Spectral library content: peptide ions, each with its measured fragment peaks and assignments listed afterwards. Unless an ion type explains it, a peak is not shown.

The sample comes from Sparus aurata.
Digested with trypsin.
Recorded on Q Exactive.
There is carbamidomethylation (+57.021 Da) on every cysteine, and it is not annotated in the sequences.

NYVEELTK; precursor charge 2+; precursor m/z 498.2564
72.081 585 immonium V
74.061 128 immonium T
84.045 241 immonium E-H2O
84.081 383 immonium K-NH3
86.097 999 immonium L/I
87.056 182 a1
102.055 375 immonium E
129.102 679 y1-H2O
130.086 159 y1-NH3
136.075 787 immonium Y
147.113 345 y1
248.160 246 y2
250.118 984 a2
278.113 159 b2
358.160 136 internal-VEE
361.243 145 y3
490.285 137 y4
601.318 91 y5-H2O
619.328 413 y5
718.396 382 y6
Confidence: near certain

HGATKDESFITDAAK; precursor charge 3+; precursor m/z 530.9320
110.071 939 immonium H
120.080 279 immonium F
129.102 999 y1-H2O
130.086 414 y1-NH3
147.112 692 y1
195.087 200 b2
200.138 149 y2-H2O
201.123 272 y2-NH3
218.149 169 y2
289.186 231 y3
296.644 130 b6-H2O^2
305.649 150 b6^2
349.161 85 b4-H2O
367.171 134 b4
505.260 325 y5
600.332 267 y6-H2O
618.343 253 y6
651.801 110 b12^2
652.299 119 b12^2+i
765.411 137 y7
834.432 612 y8-H2O
852.442 149 y8
Confidence: near certain